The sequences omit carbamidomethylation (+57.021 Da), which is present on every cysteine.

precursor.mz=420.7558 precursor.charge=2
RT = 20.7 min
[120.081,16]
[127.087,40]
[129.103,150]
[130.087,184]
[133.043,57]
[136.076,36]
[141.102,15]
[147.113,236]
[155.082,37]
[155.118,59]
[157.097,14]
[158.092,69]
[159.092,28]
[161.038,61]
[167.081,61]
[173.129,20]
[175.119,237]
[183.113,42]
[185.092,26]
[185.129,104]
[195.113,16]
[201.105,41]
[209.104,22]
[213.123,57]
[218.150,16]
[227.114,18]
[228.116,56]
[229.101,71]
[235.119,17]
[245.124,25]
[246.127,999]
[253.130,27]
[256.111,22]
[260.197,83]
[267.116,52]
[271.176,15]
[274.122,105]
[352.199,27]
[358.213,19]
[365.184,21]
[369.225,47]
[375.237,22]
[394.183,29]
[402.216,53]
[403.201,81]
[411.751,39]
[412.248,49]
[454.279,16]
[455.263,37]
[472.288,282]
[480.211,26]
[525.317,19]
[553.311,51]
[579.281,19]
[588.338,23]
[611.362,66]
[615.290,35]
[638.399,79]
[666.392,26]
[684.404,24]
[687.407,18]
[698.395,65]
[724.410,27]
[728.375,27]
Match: (+26)-VSRPSLR (confidence 85%)
Calculated monoisotopic mass: 839.4977 Da
Matched intensity: 31%
Bond coverage: 6 of 6
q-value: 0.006
Measured neutral mass: 839.497 Da
Residues whose order the peaks leave open: none
Fragment assignments: 158.092 y(1)-NH3; 175.119 y(1); 185.129 a(2); 195.113 b(2)-H2O; 213.123 b(2); 271.176 y(2)-NH3; 352.199 b(3)-NH3; 358.213 y(6)++; 369.225 b(3); 375.237 y(3); 411.751 p-H2O++; 412.248 p-NH3++; 454.279 y(4)-H2O; 455.263 y(4)-NH3; 472.288 y(4); 525.317 a(5); 553.311 b(5); 611.362 y(5)-NH3; 638.399 a(6); 666.392 b(6); 698.395 y(6)-NH3

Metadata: The study's record names Candida albicans and Proteus mirabilis HI4320. Sample conditions: strain: HI4320; medium: KBM cell culture medium; treatment: none (unconditioned medium); time: 5 h. Digestion protease: trypsin. Spectra were acquired on Q Exactive HF.